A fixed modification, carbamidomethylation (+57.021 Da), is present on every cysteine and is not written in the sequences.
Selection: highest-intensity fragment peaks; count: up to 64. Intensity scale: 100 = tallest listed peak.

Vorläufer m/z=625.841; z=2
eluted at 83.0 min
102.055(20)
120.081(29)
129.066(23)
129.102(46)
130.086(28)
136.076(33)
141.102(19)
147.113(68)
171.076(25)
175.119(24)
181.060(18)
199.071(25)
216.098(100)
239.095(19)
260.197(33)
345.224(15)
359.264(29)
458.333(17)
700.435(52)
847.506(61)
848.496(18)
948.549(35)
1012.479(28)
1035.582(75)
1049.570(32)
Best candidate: TNSTFNQVVLK (0.99)
PTMs: none
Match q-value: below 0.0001
Species: Homo sapiens
Neutral mass: 1249.667 Da
Order not fixed by the main ion series: T1-N2, N6-Q7
Matched peaks: b2 216.098 | y9 1035.582 | y1 147.113 | y7 847.506 | y6 700.435 | y1-18 129.102 | y8 948.549 | y2 260.197 | immonium F 120.081 | y3 359.264 | y1-17 130.086 | b2-17 199.071 | y4 458.333

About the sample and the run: Sample species: Homo sapiens. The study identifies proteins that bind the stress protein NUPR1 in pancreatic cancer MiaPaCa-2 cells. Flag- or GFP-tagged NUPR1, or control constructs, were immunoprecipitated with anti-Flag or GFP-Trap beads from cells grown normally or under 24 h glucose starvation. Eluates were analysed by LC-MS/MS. Sample conditions: strain: MiaPaCa-2; material: cell lysate immunoprecipitate; genotype: Flag-NUPR1 overexpression; treatment: glucose starvation; time: 24 h; extract: anti-Flag immunoprecipitation. Proteins were cut into peptides with trypsin. Tandem mass spectra were obtained on Q Exactive Plus by means of HCD fragmentation.